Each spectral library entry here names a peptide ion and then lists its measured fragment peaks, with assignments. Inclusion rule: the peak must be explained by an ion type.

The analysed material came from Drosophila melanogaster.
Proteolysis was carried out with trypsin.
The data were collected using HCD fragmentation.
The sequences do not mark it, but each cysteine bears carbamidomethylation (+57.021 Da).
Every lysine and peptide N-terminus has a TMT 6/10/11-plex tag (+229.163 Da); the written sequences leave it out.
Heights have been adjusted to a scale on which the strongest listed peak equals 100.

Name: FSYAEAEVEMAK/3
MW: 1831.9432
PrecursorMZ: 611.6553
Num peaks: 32
120.081 35 Imm-F
136.076 22 Imm-Y
173.092 5 int(AE-CO)
183.077 4 int(AE-H2O)
201.087 20 int(AE)
201.124 16 int(EV-CO)
211.108 3 int(EV-H2O)
229.119 15 int(EV)
230.170 50 intact tag
349.245 4 a1
376.276 59 y1
377.239 10 b1
436.277 5 a2
447.314 69 y2
464.272 16 b2
578.355 50 y3
599.342 8 a3
609.326 6 b3-H2O
627.335 46 b3
670.377 7 a4
689.385 8 y4-H2O
698.373 52 b4
707.398 41 y4
799.422 15 a5
806.466 14 y5
827.416 100 b5
870.459 6 a6
898.453 48 b6
999.499 12 a7
1027.496 51 b7
1126.569 3 b8
1255.609 3 b9
Chance of being right: 99%

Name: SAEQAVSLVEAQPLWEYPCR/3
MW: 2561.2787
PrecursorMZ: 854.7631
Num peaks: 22
136.076 100 Imm-Y
158.093 10 y1-NH3
159.092 27 Imm-W
175.119 66 y1
230.170 39 intact tag
415.177 11 y3-NH3
432.204 17 y3
517.284 19 b3
595.266 21 y4
645.342 39 b4
698.371 10 b5-H2O
716.380 57 b5
724.311 10 y5
815.451 13 b6
884.470 34 b7-H2O
902.482 29 b7
910.394 17 y6
997.556 9 b8-H2O
1015.565 8 b8
1023.474 8 y7
1120.529 35 y8
1319.624 9 y10
Chance of being right: 98%